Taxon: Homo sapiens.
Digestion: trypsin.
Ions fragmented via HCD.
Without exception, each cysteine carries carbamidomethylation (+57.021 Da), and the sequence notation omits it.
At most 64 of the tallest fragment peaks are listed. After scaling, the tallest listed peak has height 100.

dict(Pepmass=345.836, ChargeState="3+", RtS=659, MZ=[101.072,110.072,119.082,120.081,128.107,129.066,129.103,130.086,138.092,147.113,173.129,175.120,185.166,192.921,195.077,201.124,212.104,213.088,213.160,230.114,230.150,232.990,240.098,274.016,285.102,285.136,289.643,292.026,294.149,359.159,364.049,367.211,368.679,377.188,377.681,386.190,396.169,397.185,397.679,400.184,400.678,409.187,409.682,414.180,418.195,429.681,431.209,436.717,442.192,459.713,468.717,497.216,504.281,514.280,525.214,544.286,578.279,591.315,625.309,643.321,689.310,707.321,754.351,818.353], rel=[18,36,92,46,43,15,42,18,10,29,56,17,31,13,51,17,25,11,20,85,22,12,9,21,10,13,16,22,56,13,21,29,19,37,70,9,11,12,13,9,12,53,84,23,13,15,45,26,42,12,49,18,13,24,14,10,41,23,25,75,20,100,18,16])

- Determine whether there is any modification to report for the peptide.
  Yes. To report: oxidation on M7.

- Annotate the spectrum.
  147.113 → y1
294.149 → y2
431.209 → y3
578.279 → y4
289.643 → y4++
707.321 → y5
418.195 → y6++
468.717 → y7++
201.124 → b2
129.103 → y1-H2O
130.086 → y1-NH3
230.150 → y2-CH4SO
367.211 → y3-CH4SO
414.180 → y3-NH3
514.280 → y4-CH4SO
643.321 → y5-CH4SO
689.310 → y5-H2O
818.353 → y6-NH3
409.187 → y6-H2O++
409.682 → y6-NH3++
436.717 → y7-CH4SO++
459.713 → y7-H2O++
173.129 → a2
359.159 → internal-TQE
101.072 → immonium Q
110.072 → immonium H
120.081 → immonium F

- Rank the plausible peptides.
  VTQEFHM[Oxidation]K (confidence 99%)

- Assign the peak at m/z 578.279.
  The signal at m/z 578.279 is annotated y4: the last 4 residues (FHMK), charge 1+.